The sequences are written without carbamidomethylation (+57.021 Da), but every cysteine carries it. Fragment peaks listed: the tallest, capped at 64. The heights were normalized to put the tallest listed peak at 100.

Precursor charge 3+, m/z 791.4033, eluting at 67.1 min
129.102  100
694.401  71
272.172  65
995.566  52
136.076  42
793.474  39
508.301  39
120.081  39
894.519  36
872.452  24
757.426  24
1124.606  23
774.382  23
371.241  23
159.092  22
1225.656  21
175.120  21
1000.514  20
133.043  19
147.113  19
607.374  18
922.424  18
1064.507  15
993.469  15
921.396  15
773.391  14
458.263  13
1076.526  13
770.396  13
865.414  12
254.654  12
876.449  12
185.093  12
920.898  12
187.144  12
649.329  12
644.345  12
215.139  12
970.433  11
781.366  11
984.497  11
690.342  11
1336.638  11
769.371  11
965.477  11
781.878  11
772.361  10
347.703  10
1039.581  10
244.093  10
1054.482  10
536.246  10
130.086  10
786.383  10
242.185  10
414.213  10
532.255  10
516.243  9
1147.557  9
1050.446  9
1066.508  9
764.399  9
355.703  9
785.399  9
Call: KLTDWLDQM[+15.9949]TETTVSVHVPR
ID confidence: very high, 99%
Molecular formula: C103H166N28O34S
Calculated mass: 2371.1842 Da
Share of listed intensity explained: 51%
Bond coverage: 17 of 19
Organism: Dicentrarchus labrax
Observed mass: 2371.188 Da
Order not shown by the fragments: K1-L2, T3-D4
Peak assignments:
immonium W: 159.092
y1: 175.120
int(LT-CO): 187.144
int(LT): 215.139
b2: 242.185
int(DQ): 244.093
y4++: 254.654
y2: 272.172
y6++: 347.703
y3: 371.241
b4: 458.263
y4: 508.301
int(LTDW): 516.243
y5: 607.374
b5: 644.345
y6: 694.401
b6: 757.426
b13-H2O++: 781.366
p-H2O+++: 785.399
y7: 793.474
b7: 872.452
y8: 894.519
y9: 995.566
b8: 1000.514
y10: 1124.606
b9: 1147.557
y11: 1225.656

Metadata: The sample material stems from Dicentrarchus labrax. The sample: material: blood serum. The protease used was trypsin. Instrument = Orbitrap Exploris 480.